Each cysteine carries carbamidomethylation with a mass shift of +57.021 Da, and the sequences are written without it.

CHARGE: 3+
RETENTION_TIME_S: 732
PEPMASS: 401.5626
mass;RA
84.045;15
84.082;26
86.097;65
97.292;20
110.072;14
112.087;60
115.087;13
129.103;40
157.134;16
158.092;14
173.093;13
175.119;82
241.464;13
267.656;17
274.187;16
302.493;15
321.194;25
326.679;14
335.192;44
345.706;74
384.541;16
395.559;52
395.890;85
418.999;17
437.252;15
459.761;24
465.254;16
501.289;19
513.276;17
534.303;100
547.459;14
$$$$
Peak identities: y1 +R 175.119, y2 +V 274.187, y3 +Y 437.252, y4 +P 534.303, y4²⁺ 267.656, y5²⁺ +R 345.706, y7²⁺ +LD 459.761, b4 513.276, b5²⁺ +R 335.192, b7²⁺ +PY 465.254, y1-NH3 158.092, b5-NH3²⁺ 326.679, precursor-H2O³⁺ 395.559, precursor-NH3³⁺ 395.890, imm Q-NH3 84.045, imm L/I 86.097, imm R-NH3 112.087
Proposed peptides:
- QRLDRPYVR, 0.99
Elemental formula: C52H87N19O14
Monoisotopic mass: 1201.6680 Da
Protein match: NADH-quinone oxidoreductase (nuoG, A0A0H3C8S6)
Position in protein: 271-279
Organism: Caulobacter vibrioides
Observed mass: 1201.666 Da
Stretches of unproven order: Q1-R2, L3-D4

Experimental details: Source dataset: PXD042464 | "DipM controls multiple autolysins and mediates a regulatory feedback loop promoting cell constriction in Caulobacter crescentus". The material is from Caulobacter vibrioides. The sample: strain: NA1000 derivative; material: cells; extract: anti-FLAG co-immunoprecipitation after formaldehyde crosslinking. Peptides were generated by digestion with trypsin. How were the spectra acquired? On Q Exactive Plus, using HCD.